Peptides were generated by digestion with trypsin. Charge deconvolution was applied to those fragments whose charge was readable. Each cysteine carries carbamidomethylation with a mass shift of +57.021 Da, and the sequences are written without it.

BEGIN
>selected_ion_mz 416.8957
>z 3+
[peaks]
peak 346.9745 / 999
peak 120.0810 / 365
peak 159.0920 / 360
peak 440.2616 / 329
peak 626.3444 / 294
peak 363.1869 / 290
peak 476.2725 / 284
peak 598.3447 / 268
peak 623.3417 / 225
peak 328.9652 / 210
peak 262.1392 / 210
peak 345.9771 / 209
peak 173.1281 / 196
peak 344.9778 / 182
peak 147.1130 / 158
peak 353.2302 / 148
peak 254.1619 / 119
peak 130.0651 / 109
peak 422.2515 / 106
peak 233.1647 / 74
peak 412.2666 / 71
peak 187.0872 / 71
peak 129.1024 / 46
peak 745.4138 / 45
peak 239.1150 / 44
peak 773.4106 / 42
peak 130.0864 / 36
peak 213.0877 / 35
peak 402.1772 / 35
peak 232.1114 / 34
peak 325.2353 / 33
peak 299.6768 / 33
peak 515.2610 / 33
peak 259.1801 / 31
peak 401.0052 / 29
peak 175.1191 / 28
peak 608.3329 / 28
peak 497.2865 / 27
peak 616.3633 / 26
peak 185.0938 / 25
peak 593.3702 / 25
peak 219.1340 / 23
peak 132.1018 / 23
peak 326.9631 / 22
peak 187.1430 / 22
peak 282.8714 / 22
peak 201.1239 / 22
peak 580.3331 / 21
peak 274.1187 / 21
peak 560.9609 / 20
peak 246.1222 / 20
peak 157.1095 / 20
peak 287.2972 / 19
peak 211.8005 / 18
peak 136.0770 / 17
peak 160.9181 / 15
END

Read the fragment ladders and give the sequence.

The 3+ precursor ion, m/z 416.8957, has neutral mass 1247.665 Da.

y ladder (C-terminus first), start = water + proton (19.018):
y1 147.1130: +128.0952 = K
y2 262.1392: +115.0262 = D
y3 363.1869: +101.0477 = T
y4 476.2725: +113.0856 = L/I
y5 623.3417: +147.0692 = F
The last y ion falls 625.33 short of MH+, which corresponds to a gap that this step does not resolve

Series: b; read from: N-terminus; start: a proton (1.007):
b2 254.1619: +253.1546 = a gap (could be P + R, in either order)
b3 353.2302: +99.0683 = V
b4 440.2616: +87.0314 = S
b5 626.3444: +186.0828 = W
b6 773.4106: +147.0662 = F

The steps fix [253.1546 Da]VSWFLTDK, where a mass stands for residues that they leave open. Any L could be I.

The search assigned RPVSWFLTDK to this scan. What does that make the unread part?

253.1546 Da is RP, whose residues add up to 253.154.
Peptide mass: 1247.666 Da (calculated).

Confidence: 99%
Fragment assignments: 120.0810 (imm. F), 129.1024 (y1-H2O), 130.0864 (y1-NH3), 147.1130 (y1), 159.0920 (imm. W), 246.1222 (int. SW-CO), 254.1619 (b2), 262.1392 (y2), 274.1187 (int. SW), 325.2353 (a3), 353.2302 (b3), 363.1869 (y3), 412.2666 (a4), 422.2515 (b4-H2O), 440.2616 (b4), 476.2725 (y4), 598.3447 (a5), 608.3329 (b5-H2O), 623.3417 (y5), 626.3444 (b5), 745.4138 (a6), 773.4106 (b6)